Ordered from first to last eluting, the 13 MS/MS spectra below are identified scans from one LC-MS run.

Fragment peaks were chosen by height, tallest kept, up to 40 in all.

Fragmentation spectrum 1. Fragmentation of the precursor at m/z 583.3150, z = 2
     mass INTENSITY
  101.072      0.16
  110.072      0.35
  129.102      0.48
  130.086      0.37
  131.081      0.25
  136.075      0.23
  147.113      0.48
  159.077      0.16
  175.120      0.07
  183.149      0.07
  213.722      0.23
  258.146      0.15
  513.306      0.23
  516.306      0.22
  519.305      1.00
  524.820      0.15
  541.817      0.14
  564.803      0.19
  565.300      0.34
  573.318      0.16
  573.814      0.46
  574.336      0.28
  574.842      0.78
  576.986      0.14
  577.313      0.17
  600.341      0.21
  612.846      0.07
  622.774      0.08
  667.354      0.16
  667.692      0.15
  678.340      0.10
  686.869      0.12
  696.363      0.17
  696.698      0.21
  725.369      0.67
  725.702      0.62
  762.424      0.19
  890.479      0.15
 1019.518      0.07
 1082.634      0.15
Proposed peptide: TYREIVQEK (highly likely)
Peak annotations: 129.102 (y1-18) | 147.113 (y1) | 130.086 (y1-17) | 136.075 (immonium Y) | 762.424 (b6) | 101.072 (immonium Q) | 258.146 (y2-18) | 890.479 (b7) | 1019.518 (b8)

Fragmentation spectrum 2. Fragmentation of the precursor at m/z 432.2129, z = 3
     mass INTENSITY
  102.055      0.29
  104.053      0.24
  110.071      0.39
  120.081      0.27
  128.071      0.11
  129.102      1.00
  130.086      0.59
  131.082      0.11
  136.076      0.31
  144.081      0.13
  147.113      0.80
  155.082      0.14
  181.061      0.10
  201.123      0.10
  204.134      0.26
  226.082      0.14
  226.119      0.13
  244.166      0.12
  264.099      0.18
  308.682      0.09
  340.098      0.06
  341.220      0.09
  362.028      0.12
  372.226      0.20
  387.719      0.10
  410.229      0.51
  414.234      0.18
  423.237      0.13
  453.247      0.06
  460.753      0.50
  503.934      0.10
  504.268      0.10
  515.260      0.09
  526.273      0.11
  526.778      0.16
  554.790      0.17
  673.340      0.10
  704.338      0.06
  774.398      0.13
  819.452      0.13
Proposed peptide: ENMTSQRGMLK (highly likely)
Peak annotations: 129.102 (y1-18) | 147.113 (y1) | 130.086 (y1-17) | 410.229 (y7^2) | 460.753 (y8^2) | 102.055 (a1) | 104.053 (immonium M) | 226.082 (b2-18) | 819.452 (y7) | 526.273 (y9^2)

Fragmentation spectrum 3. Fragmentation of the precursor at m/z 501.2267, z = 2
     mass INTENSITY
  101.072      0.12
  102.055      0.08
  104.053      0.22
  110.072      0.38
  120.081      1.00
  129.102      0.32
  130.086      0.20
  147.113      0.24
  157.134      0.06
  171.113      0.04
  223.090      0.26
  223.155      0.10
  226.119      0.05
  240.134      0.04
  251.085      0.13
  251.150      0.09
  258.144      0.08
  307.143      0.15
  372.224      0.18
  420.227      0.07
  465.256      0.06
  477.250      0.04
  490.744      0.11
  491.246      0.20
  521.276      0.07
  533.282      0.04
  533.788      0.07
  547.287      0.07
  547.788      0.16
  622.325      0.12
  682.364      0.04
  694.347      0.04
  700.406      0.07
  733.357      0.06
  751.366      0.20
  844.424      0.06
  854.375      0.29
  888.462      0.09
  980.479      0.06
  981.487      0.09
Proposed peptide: FCETTIGCK (almost certain)
Peak annotations: 120.081 (immonium F) | 129.102 (y1-18) | 854.375 (y8) | 223.090 (a2) | 147.113 (y1) | 130.086 (y1-17) | 751.366 (y7) | 307.143 (y3) | 251.085 (b2) | 622.325 (y6) | 102.055 (immonium E) | 521.276 (y5) | 420.227 (y4) | 733.357 (y7-18) | 171.113 (int. IG)

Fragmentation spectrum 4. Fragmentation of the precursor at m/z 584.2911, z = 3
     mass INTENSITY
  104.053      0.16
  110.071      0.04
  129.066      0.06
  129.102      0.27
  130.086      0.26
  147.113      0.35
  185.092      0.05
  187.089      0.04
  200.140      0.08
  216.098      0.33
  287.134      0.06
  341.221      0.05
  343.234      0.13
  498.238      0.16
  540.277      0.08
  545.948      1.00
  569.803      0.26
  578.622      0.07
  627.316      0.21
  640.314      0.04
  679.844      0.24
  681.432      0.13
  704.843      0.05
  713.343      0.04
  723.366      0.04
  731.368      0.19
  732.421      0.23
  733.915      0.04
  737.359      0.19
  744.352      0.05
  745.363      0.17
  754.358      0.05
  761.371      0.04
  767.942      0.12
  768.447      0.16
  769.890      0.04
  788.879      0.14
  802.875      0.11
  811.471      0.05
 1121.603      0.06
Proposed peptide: DPLEGRVGRASDYGMK (highly likely)
Peak annotations: 545.948 (y15^3) | 147.113 (y1) | 129.102 (y1-18) | 569.803 (b11^2) | 130.086 (y1-17) | 627.316 (b12^2) | 737.359 (b14^2) | 498.238 (y4) | 104.053 (immonium M) | 802.875 (b15^2) | 185.092 (a2) | 704.843 (y13-17^2) | 640.314 (y12-17^2) | 761.371 (y14-17^2) | 769.890 (y14^2) | 713.343 (y13^2)

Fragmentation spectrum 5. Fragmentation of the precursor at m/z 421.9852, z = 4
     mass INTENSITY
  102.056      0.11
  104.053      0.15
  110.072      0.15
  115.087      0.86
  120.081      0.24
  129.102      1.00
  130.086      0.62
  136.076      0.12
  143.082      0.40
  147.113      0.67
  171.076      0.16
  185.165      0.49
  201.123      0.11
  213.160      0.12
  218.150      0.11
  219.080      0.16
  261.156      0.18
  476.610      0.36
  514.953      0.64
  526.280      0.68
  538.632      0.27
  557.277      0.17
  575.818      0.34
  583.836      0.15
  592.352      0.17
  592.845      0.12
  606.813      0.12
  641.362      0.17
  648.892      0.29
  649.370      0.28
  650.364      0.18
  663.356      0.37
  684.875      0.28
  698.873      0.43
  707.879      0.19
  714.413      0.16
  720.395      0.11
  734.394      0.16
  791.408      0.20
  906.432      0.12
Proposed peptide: AADMLSGPRRAEVLAK (highly likely)
Peak annotations: 129.102 (y1-18) | 115.087 (a2) | 147.113 (y1) | 514.953 (y14^3) | 130.086 (y1-17) | 185.165 (int. VL-28) | 143.082 (b2) | 476.610 (y13^3) | 648.892 (y12^2) | 538.632 (y15^3) | 592.352 (y11^2) | 734.394 (b14^2) | 714.413 (y13^2) | 583.836 (y11-17^2) | 104.053 (immonium M) | 213.160 (int. VL) | 201.123 (y2-17) | 218.150 (y2) | 102.056 (immonium E)

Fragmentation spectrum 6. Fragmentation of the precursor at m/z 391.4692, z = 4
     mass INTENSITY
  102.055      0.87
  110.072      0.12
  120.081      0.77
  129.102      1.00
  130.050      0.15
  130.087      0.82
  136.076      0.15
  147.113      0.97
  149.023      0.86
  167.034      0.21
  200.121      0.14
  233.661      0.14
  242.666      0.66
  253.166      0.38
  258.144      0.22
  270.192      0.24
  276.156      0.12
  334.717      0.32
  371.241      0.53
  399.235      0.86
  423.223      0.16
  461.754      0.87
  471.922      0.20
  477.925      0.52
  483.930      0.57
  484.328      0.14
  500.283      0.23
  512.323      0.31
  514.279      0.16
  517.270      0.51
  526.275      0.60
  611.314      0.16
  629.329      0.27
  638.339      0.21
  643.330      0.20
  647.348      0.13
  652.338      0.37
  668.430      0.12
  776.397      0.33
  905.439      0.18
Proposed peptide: IRELETRLEFEK (almost certain)
Peak annotations: 129.102 (y1-18) | 147.113 (y1) | 461.754 (y7^2) | 102.055 (immonium E) | 399.235 (b3) | 130.087 (y1-17) | 120.081 (immonium F) | 526.275 (y8^2) | 483.930 (y11^3) | 371.241 (a3) | 517.270 (y8-18^2) | 253.166 (b2-17) | 512.323 (b4) | 270.192 (b2) | 500.283 (int. LETR) | 258.144 (y2-18) | 638.339 (y10-18^2) | 423.223 (y3) | 484.328 (a4) | 200.121 (b3^2) | 276.156 (y2)

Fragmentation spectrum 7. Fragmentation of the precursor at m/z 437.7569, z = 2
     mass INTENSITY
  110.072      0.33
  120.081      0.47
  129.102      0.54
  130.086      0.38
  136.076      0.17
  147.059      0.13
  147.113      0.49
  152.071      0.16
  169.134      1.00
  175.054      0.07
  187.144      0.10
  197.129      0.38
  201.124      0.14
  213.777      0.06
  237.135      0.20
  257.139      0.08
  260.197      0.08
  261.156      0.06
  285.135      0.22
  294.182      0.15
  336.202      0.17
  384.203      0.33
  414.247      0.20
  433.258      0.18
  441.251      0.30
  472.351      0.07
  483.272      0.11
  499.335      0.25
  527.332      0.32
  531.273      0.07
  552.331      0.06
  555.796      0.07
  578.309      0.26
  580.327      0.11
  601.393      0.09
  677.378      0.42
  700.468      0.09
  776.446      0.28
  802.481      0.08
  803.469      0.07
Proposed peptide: ACVELLVK (almost certain)
Peak annotations: 129.102 (y1-18) | 147.113 (y1) | 130.086 (y1-17) | 147.059 (a2) | 700.468 (y6) | 601.393 (y5) | 472.351 (y4) | 803.469 (y7) | 175.054 (b2)

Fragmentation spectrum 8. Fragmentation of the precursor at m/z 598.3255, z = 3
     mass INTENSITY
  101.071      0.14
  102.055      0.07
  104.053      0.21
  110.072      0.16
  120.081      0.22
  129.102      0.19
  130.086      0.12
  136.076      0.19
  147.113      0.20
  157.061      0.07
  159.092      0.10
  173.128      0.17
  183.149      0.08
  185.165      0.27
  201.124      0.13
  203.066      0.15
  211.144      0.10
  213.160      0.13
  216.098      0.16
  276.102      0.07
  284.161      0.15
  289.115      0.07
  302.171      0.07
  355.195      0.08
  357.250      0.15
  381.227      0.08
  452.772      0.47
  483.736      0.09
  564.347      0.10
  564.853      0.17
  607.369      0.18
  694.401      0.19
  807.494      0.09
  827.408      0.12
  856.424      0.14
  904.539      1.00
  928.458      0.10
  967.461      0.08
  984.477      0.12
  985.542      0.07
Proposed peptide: SDSQASLTVPLSPHVVR (highly likely)
Peak annotations: 904.539 (y8) | 452.772 (y8^2) | 694.401 (y6) | 607.369 (y5) | 110.072 (immonium H) | 203.066 (b2) | 284.161 (int. SLT-18) | 101.071 (immonium Q) | 302.171 (int. SLT)

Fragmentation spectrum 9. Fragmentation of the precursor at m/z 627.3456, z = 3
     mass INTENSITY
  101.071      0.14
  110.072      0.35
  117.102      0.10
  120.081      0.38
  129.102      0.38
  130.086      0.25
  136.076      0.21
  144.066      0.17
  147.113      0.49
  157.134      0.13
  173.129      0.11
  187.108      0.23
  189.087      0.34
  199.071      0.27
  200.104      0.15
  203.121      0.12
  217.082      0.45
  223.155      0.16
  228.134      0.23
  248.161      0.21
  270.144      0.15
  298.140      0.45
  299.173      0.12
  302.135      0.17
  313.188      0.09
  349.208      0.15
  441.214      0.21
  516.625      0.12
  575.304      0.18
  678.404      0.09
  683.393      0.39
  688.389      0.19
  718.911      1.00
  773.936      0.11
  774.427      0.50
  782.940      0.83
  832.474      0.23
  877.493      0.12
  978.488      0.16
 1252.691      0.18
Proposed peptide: DTVQALPVRPDLPETTK (almost certain)
Peak annotations: 718.911 (y13^2) | 782.940 (y14^2) | 774.427 (y14-17^2) | 147.113 (y1) | 217.082 (b2) | 298.140 (b3-18) | 683.393 (y12^2) | 129.102 (y1-18) | 189.087 (a2) | 199.071 (b2-18) | 130.086 (y1-17) | 228.134 (int. VQ) | 832.474 (y15^2) | 248.161 (y2) | 688.389 (y6) | 575.304 (y5) | 1252.691 (y11) | 349.208 (y3) | 200.104 (int. QA) | 101.071 (immonium Q) | 299.173 (int. VQA) | 773.936 (y14-18^2) | 313.188 (int. QAL)

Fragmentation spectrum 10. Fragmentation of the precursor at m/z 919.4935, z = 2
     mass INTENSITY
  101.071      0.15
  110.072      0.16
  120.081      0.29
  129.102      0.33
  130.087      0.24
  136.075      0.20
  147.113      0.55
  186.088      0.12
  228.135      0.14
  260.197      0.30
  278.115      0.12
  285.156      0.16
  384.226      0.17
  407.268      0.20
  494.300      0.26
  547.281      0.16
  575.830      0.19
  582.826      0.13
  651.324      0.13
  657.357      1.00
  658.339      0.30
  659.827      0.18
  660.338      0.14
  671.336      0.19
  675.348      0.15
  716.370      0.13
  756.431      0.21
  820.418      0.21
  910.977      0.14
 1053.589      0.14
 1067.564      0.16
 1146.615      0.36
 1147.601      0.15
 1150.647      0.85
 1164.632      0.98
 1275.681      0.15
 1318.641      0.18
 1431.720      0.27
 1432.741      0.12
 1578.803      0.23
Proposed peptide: ANEEYGLRLGSQIFIK (highly likely)
Peak annotations: 147.113 (y1) | 129.102 (y1-18) | 260.197 (y2) | 120.081 (immonium F) | 1431.720 (b13) | 130.087 (y1-17) | 1578.803 (b14) | 407.268 (y3) | 136.075 (immonium Y) | 1318.641 (b12) | 659.827 (b12^2) | 101.071 (immonium Q) | 910.977 (p-17^2) | 716.370 (b13^2) | 186.088 (b2)

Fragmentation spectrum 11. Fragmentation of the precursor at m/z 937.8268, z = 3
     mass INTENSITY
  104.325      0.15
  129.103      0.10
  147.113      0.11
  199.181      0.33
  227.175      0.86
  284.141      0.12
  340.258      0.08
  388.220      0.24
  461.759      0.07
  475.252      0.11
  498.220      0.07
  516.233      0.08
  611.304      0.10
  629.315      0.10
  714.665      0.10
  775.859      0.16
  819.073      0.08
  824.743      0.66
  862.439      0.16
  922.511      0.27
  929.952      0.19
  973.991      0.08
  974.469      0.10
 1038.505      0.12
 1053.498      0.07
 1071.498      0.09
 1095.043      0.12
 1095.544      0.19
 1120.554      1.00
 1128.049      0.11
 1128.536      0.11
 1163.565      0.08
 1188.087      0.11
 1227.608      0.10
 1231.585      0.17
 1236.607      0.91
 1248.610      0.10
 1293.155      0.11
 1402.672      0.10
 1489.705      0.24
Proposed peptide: LLLPWLEARIHEGCEEPATHNALAK (highly likely)
Peak annotations: 1236.607 (y22^2) | 227.175 (b2) | 824.743 (y22^3) | 199.181 (a2) | 922.511 (y9) | 929.952 (y17-17^2) | 1095.544 (y20^2 isotope) | 862.439 (y23^3) | 1095.043 (y20^2) | 284.141 (int. PW) | 1038.505 (y19^2) | 147.113 (y1) | 1188.087 (y21^2) | 1293.155 (y23^2) | 129.103 (y1-18) | 1227.608 (y22-18^2) | 340.258 (b3) | 1163.565 (y11-17) | 461.759 (y9^2)

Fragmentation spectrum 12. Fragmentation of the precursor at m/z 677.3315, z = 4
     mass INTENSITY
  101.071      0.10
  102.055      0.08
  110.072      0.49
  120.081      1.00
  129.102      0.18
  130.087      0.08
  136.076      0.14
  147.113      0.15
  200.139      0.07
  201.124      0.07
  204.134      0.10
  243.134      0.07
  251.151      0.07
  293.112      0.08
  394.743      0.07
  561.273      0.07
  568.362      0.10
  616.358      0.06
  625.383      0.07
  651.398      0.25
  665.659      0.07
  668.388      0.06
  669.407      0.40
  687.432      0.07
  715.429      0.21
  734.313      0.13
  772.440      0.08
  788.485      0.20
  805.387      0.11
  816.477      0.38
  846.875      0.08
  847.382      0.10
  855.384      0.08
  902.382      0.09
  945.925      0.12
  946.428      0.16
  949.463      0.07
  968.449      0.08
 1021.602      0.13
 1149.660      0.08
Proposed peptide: NLRLATFPTTENHQDYPFHIEY (highly likely)
Peak annotations: 120.081 (immonium F) | 110.072 (immonium H) | 669.407 (b6) | 816.477 (b7) | 651.398 (b6-18) | 788.485 (a7) | 946.428 (y15^2 isotope) | 136.076 (immonium Y) | 945.925 (y15^2) | 805.387 (y6) | 847.382 (y13^2 isotope) | 568.362 (b5) | 101.071 (immonium Q) | 102.055 (immonium E) | 293.112 (y2-18) | 968.449 (y7) | 846.875 (y13^2) | 251.151 (int. HI) | 243.134 (int. IE) | 200.139 (a2) | 561.273 (y4)

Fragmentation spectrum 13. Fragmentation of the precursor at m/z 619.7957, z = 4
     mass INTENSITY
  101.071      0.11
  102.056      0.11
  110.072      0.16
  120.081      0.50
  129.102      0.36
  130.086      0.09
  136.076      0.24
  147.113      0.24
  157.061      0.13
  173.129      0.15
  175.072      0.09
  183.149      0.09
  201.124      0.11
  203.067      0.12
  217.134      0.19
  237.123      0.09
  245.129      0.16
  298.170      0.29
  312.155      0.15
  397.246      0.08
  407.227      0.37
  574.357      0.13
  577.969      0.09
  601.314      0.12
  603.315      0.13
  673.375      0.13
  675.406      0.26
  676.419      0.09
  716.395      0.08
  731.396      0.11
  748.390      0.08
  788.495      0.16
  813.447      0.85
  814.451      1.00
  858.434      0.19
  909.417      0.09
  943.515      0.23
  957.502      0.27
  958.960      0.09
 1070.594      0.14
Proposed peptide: SDPFLVFYRSNEDGTFTICHK (highly likely)
Peak annotations: 120.081 (immonium F) | 129.102 (y1-18) | 136.076 (immonium Y) | 147.113 (y1) | 110.072 (immonium H) | 601.314 (y5) | 203.067 (b2) | 102.056 (immonium E) | 175.072 (a2) | 958.960 (y16^2) | 909.417 (y15^2) | 130.086 (y1-17) | 748.390 (y6)

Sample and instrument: This sample is of Mus musculus origin. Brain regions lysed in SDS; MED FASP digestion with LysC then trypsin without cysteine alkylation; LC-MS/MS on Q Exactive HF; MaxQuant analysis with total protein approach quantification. Recorded for this sample: strain: C57BL/10J; extract: SDS lysate, MED FASP LysC and trypsin digest. Proteolysis was carried out with trypsin. Spectra were recorded on Q Exactive HF using HCD fragmentation.